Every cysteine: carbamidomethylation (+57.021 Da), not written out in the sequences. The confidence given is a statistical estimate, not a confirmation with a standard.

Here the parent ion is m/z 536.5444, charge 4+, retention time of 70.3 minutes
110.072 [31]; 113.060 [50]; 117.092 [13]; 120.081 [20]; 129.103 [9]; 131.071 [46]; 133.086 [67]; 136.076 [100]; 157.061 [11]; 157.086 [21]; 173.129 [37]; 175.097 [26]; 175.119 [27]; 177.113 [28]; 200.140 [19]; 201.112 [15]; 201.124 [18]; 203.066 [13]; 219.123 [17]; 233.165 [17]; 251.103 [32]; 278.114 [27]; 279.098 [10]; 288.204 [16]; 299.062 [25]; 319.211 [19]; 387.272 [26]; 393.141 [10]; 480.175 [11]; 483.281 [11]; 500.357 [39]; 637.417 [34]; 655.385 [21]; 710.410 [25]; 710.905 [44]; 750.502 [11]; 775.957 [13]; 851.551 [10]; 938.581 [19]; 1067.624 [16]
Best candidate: LSDYNIQK(gg)ESTLHLVLR
How sure: high, 99%
Mods: a diglycine remnant of ubiquitin on K8
Elemental formula: C94H155N27O30
Calculated monoisotopic mass: 2142.1433 Da
Mass error: +2.4 ppm
Matched intensity: 61%
Bond coverage: 12 of 16
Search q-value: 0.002
Peptide ends: one end was not made by the enzyme
Assignments: y1+ at 175.12; y2+ at 288.20; y3+ at 387.27; y4+ at 500.36; y5+ at 637.42; y5++ at 319.21; y6+ at 750.50; y7+ at 851.55; y8+ at 938.58; y9+ at 1067.62; y10++ at 655.39; y12++ at 775.96; b2+ at 201.12; y11-H2O++ at 710.41; y11-NH3++ at 710.91; a2+ at 173.13; int SD at 203.07; int DY-CO at 251.10; int YN at 278.11; int DY at 279.10; int DYN at 393.14; int SDYN at 480.18; immonium H at 110.07; immonium Y at 136.08

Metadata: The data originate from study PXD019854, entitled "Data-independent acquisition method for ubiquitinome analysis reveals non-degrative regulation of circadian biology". The sample material stems from Homo sapiens. Recorded for this sample: strain: U2OS; material: cells; treatment: MG132 (proteasome inhibitor); dose: 10 µM; time: 4 h; medium: DMEM with 10% fetal bovine serum; extract: diGly (K-ε-GG) antibody enrichment; fraction: pool P2. For digestion, trypsin was used. Setup: Q Exactive, HCD.